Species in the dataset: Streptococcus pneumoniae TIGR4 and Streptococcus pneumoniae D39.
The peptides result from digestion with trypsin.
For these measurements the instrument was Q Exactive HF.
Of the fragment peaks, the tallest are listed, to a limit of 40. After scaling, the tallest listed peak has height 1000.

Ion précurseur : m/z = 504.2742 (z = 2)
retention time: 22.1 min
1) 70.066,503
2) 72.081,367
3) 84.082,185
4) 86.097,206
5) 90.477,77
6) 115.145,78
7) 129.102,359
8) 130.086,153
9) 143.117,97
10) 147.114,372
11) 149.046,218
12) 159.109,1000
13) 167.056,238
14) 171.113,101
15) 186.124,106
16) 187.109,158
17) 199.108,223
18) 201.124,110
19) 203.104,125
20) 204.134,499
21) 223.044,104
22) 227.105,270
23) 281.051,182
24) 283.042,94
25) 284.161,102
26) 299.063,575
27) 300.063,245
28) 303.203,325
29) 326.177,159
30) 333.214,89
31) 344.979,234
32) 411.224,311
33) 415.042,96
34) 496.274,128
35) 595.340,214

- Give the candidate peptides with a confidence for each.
  SVPEVYSVK 99%

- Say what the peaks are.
  - imm. P, 70.066
- imm. V, 72.081
- imm. K-NH3, 84.082
- y1-H2O, 129.102
- y1-NH3, 130.086
- y1, 147.114
- b2, 187.109
- b3, 284.161
- y3, 333.214
- y7++, 411.224
- y4, 496.274
- y5, 595.340

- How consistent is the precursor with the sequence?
  By calculation the m/z is 504.2740, which means an error of +0.3 ppm.

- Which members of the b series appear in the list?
  b2 and b3.